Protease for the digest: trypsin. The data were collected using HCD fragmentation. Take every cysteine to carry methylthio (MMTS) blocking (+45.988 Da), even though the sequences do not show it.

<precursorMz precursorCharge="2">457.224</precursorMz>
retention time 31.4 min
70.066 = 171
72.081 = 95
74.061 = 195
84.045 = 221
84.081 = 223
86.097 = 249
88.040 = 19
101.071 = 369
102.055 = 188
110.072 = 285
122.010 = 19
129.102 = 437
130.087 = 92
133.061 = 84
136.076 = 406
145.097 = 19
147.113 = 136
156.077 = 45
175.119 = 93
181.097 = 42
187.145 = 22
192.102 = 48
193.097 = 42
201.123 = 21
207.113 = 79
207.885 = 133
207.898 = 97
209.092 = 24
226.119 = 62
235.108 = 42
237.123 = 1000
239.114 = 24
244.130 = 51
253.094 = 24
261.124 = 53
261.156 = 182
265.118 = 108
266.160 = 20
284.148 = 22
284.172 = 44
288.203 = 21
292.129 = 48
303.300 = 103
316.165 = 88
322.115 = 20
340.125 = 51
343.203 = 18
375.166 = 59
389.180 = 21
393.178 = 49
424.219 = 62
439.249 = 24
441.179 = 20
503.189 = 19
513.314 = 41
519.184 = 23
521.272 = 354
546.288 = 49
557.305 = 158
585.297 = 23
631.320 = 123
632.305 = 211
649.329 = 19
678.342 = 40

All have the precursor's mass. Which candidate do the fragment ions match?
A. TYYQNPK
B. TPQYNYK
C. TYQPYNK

Candidate C, TYQPYNK.

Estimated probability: 99%
What each peak is:
147.113	y1
261.156	y2
424.219	y3
521.272	y4
649.329	y5
265.118	b2
393.178	b3
129.102	y1-H2O
130.087	y1-NH3
244.130	y2-NH3
632.305	y5-NH3
375.166	b3-H2O
74.061	a1
237.123	a2
226.119	internal QP
261.124	internal PY
292.129	internal YQ
389.180	internal YQP
70.066	imm. P
84.045	imm. Q-NH3
84.081	imm. K-NH3
101.071	imm. Q
136.076	imm. Y